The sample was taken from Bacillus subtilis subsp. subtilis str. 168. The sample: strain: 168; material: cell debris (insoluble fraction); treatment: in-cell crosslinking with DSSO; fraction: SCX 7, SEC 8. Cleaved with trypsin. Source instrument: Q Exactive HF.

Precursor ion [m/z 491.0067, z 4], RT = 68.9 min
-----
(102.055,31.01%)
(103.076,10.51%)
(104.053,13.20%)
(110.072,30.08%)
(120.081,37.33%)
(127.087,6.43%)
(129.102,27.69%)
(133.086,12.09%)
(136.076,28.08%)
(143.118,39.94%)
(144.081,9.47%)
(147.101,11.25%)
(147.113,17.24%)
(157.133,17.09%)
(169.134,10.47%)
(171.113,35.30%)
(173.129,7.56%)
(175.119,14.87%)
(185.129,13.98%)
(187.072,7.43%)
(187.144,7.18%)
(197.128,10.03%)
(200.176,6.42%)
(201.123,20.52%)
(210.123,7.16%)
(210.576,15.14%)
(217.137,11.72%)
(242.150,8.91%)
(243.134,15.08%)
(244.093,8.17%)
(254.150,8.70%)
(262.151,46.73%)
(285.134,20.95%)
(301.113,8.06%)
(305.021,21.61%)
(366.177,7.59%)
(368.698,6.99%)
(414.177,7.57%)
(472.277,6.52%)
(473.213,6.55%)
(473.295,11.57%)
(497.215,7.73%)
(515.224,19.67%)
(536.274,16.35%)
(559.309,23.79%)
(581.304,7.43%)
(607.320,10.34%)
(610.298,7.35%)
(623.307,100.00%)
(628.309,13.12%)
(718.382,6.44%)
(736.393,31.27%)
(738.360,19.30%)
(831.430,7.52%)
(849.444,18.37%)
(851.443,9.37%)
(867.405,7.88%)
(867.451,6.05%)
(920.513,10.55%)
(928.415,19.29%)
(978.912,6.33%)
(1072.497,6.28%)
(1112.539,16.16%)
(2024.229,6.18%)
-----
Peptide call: FHETLNEGLAILSEM[Oxidation]IK
Estimated probability: 99%
Modifications: oxidation on M15
Formula: C87H141N21O28S
Calculated monoisotopic mass: 1959.9976 Da
Precursor mass error: +0.1 ppm
Bonds covered: 11 of 16
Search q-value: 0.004
Species: Bacillus subtilis
Neutral mass: 1959.998 Da
Order not fixed by the main ion series: F1-H2, N6-G8, E14-I16
Peaks accounted for:
ion	m/z
y1	147.113
y4	536.274
y5	623.307
y6	736.393
y6^2	368.698
y8	920.513
b2	285.134
b3	414.177
b4	515.224
b5	628.309
b8	928.415
b10	1112.539
y1-H2O	129.102
y4-CH4SO	472.277
y5-CH4SO	559.309
y6-H2O	718.382
b4-H2O	497.215
b5-H2O	610.298
int(GLA)	242.150
int(NEG)	301.113
Imm-E	102.055
Imm-M	104.053
Imm-H	110.072
Imm-F	120.081